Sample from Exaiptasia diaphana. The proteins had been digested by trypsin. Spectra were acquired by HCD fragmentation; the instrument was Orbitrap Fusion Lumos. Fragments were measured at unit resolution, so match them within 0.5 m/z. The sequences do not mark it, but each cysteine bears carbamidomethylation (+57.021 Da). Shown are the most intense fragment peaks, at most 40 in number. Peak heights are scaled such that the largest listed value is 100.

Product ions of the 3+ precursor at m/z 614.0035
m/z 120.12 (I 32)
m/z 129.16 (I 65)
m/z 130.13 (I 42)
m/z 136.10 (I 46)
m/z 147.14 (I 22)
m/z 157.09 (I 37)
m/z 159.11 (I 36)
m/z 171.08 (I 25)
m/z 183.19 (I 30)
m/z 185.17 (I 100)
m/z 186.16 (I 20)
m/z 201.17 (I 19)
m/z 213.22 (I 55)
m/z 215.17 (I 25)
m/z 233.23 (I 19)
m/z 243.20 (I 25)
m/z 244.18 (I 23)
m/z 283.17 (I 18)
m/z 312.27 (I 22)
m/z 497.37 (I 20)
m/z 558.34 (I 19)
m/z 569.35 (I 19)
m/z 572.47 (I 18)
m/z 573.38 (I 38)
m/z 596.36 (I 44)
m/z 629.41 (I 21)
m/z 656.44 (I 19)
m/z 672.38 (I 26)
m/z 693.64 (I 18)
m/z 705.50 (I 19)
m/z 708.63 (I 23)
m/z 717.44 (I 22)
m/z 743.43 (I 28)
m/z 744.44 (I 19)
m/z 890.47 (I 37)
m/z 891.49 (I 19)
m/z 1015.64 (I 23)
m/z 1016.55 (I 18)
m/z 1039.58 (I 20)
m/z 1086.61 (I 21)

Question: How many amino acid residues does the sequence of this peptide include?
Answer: 18 residues in total.

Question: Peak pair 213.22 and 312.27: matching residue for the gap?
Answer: The step is 99.05; valine (V) has residue mass 99.07 and matches it.

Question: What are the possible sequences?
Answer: VIVLSANGPVFSSGHDLK - secure

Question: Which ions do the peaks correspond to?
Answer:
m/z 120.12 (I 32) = imm. F
m/z 129.16 (I 65) = y1-H2O
m/z 130.13 (I 42) = ?
m/z 136.10 (I 46) = ?
m/z 147.14 (I 22) = y1
m/z 157.09 (I 37) = ?
m/z 159.11 (I 36) = ?
m/z 171.08 (I 25) = ?
m/z 183.19 (I 30) = ?
m/z 185.17 (I 100) = a2
m/z 186.16 (I 20) = ?
m/z 201.17 (I 19) = ?
m/z 213.22 (I 55) = b2
m/z 215.17 (I 25) = ?
m/z 233.23 (I 19) = ?
m/z 243.20 (I 25) = y2-NH3
m/z 244.18 (I 23) = ?
m/z 283.17 (I 18) = ?
m/z 312.27 (I 22) = b3
m/z 497.37 (I 20) = ?
m/z 558.34 (I 19) = ?
m/z 569.35 (I 19) = y5
m/z 572.47 (I 18) = y11 2+
m/z 573.38 (I 38) = ?
m/z 596.36 (I 44) = ?
m/z 629.41 (I 21) = y12 2+
m/z 656.44 (I 19) = ?
m/z 672.38 (I 26) = ?
m/z 693.64 (I 18) = ?
m/z 705.50 (I 19) = ?
m/z 708.63 (I 23) = y14 2+
m/z 717.44 (I 22) = ?
m/z 743.43 (I 28) = y7
m/z 744.44 (I 19) = ?
m/z 890.47 (I 37) = y8
m/z 891.49 (I 19) = y8 iso1
m/z 1015.64 (I 23) = ?
m/z 1016.55 (I 18) = ?
m/z 1039.58 (I 20) = ?
m/z 1086.61 (I 21) = y10

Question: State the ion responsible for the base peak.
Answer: m/z 185.17 is a2: the first 2 residues (VI), charge 1+, minus CO.

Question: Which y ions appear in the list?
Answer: y1, y5, y7, y8, y10, y11, y12 and y14.

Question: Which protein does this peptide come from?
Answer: Enoyl-CoA hydratase domain-containing protein 3, mitochondrial (A0A913WWY8), residues 75 to 92.

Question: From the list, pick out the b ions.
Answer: b2 and b3.